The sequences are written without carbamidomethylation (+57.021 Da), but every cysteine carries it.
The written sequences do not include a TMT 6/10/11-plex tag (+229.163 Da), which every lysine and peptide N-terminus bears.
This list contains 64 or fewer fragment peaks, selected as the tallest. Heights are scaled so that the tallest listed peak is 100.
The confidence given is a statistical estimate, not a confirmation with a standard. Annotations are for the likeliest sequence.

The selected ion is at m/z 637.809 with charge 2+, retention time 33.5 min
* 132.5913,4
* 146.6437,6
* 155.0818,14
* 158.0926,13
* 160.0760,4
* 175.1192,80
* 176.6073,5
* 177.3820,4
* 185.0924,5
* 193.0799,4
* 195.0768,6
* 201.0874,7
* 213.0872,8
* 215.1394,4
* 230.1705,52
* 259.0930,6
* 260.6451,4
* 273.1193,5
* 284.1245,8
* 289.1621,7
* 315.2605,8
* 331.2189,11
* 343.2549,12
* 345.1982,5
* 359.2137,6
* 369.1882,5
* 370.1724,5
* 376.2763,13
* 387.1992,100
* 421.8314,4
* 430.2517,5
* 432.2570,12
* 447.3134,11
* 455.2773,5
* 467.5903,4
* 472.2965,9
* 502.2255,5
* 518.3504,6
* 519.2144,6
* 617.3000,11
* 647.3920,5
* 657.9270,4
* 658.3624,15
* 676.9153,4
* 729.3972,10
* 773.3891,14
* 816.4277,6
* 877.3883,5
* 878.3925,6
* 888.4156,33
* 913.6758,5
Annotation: y1 at 175.12, y3 at 387.20, y4 at 502.23, b1 at 343.25, b2 at 472.30, b4 at 658.36, b5 at 773.39, b6 at 888.42, y1-NH3 at 158.09, y2-NH3 at 273.12, y3-H2O at 369.19, y3-NH3 at 370.17, a1 at 315.26, internal DP-CO at 185.09, internal DP at 213.09, whole tag at 230.17
Match: LEGEDDPDR (confidence 0.99)
Molecular formula: C49[13C]4H84N13[15N]O22
Monoisotopic mass: 1273.5989 Da
Bond coverage: 6 of 8

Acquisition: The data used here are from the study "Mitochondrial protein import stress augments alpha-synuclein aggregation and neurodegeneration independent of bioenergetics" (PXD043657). organism=Mus musculus. Sample conditions: material: spinal cord, Triton X-100 insoluble fraction; extract: 0.5% Triton X-100 insoluble fraction. The digesting enzyme was trypsin. Instrument for these spectra: Orbitrap Fusion Lumos.